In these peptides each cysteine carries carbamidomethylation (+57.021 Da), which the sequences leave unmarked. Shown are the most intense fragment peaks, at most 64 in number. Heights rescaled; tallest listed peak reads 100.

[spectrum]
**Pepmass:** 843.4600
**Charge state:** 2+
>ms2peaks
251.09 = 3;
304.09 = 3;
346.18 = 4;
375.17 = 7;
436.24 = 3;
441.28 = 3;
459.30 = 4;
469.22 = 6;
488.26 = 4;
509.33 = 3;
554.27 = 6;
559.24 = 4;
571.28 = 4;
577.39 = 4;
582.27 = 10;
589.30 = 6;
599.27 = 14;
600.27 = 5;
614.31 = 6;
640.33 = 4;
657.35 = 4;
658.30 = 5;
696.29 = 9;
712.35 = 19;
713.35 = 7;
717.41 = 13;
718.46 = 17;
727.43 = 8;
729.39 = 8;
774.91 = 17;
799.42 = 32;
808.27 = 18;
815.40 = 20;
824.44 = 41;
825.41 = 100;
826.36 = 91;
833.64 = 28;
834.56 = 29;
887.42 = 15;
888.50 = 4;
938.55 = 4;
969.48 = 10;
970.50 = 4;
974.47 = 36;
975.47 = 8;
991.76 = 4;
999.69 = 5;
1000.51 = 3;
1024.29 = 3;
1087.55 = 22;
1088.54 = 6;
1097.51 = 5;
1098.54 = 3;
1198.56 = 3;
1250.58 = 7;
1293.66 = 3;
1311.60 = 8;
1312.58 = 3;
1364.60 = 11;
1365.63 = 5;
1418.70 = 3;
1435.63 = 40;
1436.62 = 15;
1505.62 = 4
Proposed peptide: HIANYISGIQTIGHR(+6.02)
Match probability: 99%
Alternative assignments: nothing close
Chemical formula: C68[13C]6H118N24O21
Intensity explained: 50%
Cleavages seen: 12 of 14
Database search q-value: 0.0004
Protein match: Splicing factor 3B subunit 3 (SF3B3, Q15393)
Residues: 985-999
Protein's organism: Homo sapiens
Observed mass: 1684.905 Da
Residues the ladder does not order: G8-I9, G13-H14
Explained peaks: 1435.63 -> y13+ | 974.47 -> y9+ | 799.42 -> b7+ | 834.56 -> prec-H2O++ | 1087.55 -> y10+ | 712.35 -> b6+ | 718.46 -> y13++ | 774.91 -> y14++ | 887.42 -> y8+ | 1436.62 -> y13+ isotope | 599.27 -> b5+ | 717.41 -> y6+ | 1364.60 -> y12+ | 969.48 -> b9+ | 582.27 -> b5-NH3+ | 1311.60 -> b12+ | 975.47 -> y9+ isotope | 375.17 -> y3+ | 1250.58 -> y11+ | 713.35 -> b6+ isotope | 1088.54 -> y10+ isotope | 589.30 -> y5+ | 1097.51 -> b10+ | 600.27 -> b5+ isotope | 1365.63 -> y12+ isotope | 1505.62 -> b14+ | 888.50 -> y8+ isotope | 488.26 -> y4+ | 970.50 -> b9+ isotope | 304.09 -> b3-H2O+ | 1198.56 -> b11+ | 1312.58 -> b12+ isotope | 1293.66 -> b12-H2O+ | 1418.70 -> y13-NH3+ | 436.24 -> b4+ | 251.09 -> b2+ | 1098.54 -> b10+ isotope

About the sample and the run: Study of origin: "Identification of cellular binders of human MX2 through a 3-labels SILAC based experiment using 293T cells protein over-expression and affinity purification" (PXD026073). The specimen is from Homo sapiens. Recorded for this sample: strain: 293T; material: cell lysate; extract: streptavidin affinity purification. The peptides come from proteins digested with trypsin. Spectra from LTQ Orbitrap Velos. MS2 resolution: low (0.5 m/z tolerance).